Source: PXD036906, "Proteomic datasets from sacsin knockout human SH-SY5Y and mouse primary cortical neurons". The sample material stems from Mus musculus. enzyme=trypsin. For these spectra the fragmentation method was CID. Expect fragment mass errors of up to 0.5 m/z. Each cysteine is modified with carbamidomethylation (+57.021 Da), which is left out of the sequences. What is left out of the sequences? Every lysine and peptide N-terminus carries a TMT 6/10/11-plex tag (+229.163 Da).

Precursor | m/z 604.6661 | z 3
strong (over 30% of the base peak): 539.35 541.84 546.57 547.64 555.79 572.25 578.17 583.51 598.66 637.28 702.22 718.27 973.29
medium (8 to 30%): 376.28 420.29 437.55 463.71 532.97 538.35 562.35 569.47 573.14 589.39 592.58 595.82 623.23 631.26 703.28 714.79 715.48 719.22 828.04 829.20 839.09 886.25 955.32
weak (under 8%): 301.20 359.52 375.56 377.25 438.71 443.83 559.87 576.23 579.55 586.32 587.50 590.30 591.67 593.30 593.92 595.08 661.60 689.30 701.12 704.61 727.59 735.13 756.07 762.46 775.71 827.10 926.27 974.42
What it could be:
1) NFNLPASHYYK (prob. 99%)
Calculated monoisotopic mass: 1810.9772 Da
Error: -0.4 ppm
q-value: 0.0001
Source protein: Kinase suppressor of Ras 2 (Ksr2, Q3UVC0)
Observed mass: 1810.976 Da
Stretches of unproven order: N1-L4, P5-A6
Marked peaks: {"y2": 539.35, "y3": 702.22, "b9 2+": 637.28, "b8 2+": 555.79, "p-H2O 3+": 598.66, "b4": 718.27, "y7 2+": 547.64, "b7": 973.29, "y4 2+": 420.29, "y1": 376.28, "y5 2+": 463.71, "b6": 886.25, "y3 13C": 703.28, "b4 13C": 719.22, "b7-H2O": 955.32, "y4": 839.09, "b7 13C": 974.42, "y1 13C": 377.25, "y5": 926.27, "b6 2+": 443.83}